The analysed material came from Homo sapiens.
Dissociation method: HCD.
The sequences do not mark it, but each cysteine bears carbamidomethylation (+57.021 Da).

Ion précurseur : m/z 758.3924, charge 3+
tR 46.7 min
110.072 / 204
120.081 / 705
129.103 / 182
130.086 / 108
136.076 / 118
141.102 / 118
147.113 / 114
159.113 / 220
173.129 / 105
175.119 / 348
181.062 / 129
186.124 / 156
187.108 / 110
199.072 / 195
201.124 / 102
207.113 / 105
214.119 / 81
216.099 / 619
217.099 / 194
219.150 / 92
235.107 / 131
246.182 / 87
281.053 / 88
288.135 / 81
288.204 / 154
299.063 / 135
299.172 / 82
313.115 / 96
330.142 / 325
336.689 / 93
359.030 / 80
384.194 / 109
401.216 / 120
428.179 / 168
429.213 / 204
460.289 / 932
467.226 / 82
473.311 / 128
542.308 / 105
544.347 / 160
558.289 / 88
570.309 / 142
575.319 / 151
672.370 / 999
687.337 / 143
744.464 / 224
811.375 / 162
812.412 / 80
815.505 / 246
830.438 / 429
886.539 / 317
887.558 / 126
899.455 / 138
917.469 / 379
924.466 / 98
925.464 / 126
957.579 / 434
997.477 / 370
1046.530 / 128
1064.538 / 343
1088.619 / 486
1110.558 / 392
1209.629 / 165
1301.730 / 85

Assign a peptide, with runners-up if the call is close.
{"SVVFHPSQDLVFSASPDATIR": "near certain, 99%"}

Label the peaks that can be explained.
110.07	Imm-H
120.08	Imm-F
159.11	a2
175.12	y1
186.12	y3-18^2
187.11	b2
207.11	int. FS-28
216.10	int. SQ
217.10	int. FS-18
235.11	int. FS
288.20	y2
336.69	y6^2
428.18	int. PSQD
460.29	y4
542.31	a5
558.29	y5-17
570.31	b5
575.32	y5
672.37	y6
830.44	y8
899.46	y9-18
917.47	y9
997.48	b9
1046.53	y10-18
1064.54	y10
1110.56	b10
1209.63	b11